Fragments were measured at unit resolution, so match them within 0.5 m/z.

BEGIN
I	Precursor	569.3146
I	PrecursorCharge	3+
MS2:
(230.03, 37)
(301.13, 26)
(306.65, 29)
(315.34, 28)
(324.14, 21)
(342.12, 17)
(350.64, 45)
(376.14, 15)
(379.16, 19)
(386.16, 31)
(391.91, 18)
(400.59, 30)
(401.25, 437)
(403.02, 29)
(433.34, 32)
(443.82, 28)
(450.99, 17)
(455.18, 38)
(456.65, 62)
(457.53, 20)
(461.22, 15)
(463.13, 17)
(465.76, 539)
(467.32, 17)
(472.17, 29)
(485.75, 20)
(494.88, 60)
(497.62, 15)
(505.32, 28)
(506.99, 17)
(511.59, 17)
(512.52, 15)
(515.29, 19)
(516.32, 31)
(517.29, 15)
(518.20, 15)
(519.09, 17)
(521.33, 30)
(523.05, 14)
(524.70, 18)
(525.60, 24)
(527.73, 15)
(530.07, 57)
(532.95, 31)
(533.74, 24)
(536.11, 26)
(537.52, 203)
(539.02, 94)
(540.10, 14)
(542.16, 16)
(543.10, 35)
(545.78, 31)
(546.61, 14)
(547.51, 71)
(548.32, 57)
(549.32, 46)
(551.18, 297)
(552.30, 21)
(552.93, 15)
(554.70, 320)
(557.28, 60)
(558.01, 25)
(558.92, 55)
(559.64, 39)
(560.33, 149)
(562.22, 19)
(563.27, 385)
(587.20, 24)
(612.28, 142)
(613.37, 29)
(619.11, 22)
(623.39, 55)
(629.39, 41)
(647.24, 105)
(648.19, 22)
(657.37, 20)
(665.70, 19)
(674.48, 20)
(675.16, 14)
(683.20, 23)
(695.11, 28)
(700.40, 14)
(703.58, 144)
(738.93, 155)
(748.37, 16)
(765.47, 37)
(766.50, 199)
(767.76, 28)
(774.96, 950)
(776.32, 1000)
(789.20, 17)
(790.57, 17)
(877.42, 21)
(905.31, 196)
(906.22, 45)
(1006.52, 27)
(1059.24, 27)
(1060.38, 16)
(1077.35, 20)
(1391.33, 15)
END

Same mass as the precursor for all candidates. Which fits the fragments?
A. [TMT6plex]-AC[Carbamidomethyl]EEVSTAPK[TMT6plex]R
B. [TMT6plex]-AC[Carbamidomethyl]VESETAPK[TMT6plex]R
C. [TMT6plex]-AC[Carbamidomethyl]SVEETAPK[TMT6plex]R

[TMT6plex]-AC[Carbamidomethyl]SVEETAPK[TMT6plex]R, option C.

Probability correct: 99%
Fragment assignments: b_5 776.32; y_6 2+ 465.76; y_5 2+ 401.25; precursor-H2O 3+ 563.27; b_10 2+ 766.50; b_6 905.31; y_10 2+ 703.58; y_3-NH3 612.28; b_4 647.24; b_8 2+ 539.02; y_9 2+ 623.39; b_6 13C 906.22; y_3 629.39; y_3-NH3 13C 613.37; b_7 1006.52; b_1 301.13; b_4 13C 648.19